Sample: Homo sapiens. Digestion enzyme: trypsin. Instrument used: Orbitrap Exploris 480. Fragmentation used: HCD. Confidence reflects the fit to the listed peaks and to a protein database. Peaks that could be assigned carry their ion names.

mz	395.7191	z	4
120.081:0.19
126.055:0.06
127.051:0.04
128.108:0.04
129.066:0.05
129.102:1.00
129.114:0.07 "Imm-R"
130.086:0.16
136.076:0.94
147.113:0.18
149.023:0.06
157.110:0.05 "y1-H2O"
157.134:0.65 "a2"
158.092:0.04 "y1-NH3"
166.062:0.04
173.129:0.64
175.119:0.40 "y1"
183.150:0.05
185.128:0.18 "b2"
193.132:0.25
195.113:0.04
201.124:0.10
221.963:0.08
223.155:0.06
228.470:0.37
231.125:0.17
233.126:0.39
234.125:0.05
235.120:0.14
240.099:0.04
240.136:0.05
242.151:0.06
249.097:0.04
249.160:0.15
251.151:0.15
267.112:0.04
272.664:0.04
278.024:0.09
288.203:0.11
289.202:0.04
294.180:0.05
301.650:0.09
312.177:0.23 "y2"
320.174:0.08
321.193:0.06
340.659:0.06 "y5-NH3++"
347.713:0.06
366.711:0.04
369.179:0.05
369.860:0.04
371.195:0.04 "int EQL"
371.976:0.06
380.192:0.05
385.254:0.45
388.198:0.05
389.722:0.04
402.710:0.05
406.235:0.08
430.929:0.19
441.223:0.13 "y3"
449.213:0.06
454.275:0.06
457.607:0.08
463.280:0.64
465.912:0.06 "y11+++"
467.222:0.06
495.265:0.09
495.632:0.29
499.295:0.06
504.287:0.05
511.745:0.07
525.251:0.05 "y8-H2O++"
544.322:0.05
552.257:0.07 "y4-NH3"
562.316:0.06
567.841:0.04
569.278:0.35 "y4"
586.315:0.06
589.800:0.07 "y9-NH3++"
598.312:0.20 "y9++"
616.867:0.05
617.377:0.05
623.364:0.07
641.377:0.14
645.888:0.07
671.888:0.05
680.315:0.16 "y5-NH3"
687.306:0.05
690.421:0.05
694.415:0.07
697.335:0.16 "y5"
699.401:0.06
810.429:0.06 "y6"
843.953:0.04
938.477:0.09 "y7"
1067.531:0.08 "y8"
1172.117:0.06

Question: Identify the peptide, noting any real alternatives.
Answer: ALSIKEQLQQEHR (99%)

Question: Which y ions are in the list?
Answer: y1, y2, y3, y4, y5, y6, y7, y8, y9 and y11.

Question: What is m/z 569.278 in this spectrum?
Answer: That peak, m/z 569.278, is y4: the last 4 residues (QEHR), charge 1+.

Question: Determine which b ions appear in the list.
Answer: b2.